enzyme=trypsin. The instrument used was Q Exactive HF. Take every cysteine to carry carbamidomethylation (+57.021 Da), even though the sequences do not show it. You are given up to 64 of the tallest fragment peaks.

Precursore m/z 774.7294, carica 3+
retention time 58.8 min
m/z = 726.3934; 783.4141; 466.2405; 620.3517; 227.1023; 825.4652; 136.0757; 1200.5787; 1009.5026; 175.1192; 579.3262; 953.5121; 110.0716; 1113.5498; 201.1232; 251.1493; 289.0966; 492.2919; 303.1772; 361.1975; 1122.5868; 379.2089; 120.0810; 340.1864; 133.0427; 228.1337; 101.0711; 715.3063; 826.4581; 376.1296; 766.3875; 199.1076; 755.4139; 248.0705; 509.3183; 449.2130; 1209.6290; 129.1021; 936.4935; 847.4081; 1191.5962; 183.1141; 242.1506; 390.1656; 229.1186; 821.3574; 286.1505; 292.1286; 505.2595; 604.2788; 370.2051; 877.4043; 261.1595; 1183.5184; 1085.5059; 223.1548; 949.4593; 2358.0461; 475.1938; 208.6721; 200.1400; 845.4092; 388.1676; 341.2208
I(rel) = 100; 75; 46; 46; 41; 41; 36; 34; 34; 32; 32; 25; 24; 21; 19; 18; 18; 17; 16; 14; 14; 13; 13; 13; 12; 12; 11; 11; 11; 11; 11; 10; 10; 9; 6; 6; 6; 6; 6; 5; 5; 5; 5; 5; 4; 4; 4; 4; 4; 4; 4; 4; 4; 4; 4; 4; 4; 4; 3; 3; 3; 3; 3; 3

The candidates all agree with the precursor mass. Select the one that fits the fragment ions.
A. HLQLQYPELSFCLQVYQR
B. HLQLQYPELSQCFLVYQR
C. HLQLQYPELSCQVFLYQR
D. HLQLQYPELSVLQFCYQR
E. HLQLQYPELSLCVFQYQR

The answer is C, HLQLQYPELSCQVFLYQR.

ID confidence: very strong, 99%
Marked peaks:
ion	m/z
imm Q	101.0711
imm H	110.0716
imm F	120.0810
imm C(cam)	133.0427
imm Y	136.0757
y1+	175.1192
LS-H2O internal	183.1141
PE-CO internal	199.1076
QV-CO internal	200.1400
LS internal	201.1232
a2+	223.1548
PE internal	227.1023
QV internal	228.1337
LQ internal	242.1506
SC internal	248.0705
b2+	251.1493
FL internal	261.1595
y2-NH3+	286.1505
CQ internal	289.0966
QY internal	292.1286
y2+	303.1772
PEL internal	340.1864
b3-H2O+	361.1975
QLQ internal	370.2051
SCQ internal	376.1296
b3+	379.2089
CQV internal	388.1676
YPE internal	390.1656
y3-NH3+	449.2130
y3+	466.2405
SCQV internal	475.1938
b4+	492.2919
b8++	505.2595
y4+	579.3262
b5+	620.3517
PELSCQ internal	715.3063
y5+	726.3934
a6+	755.4139
b6-NH3+	766.3875
b6+	783.4141
y6+	825.4652
y7-NH3+	936.4935
y7+	953.5121
b8+	1009.5026
y8+	1113.5498
b9+	1122.5868
y9+	1200.5787
b10+	1209.6290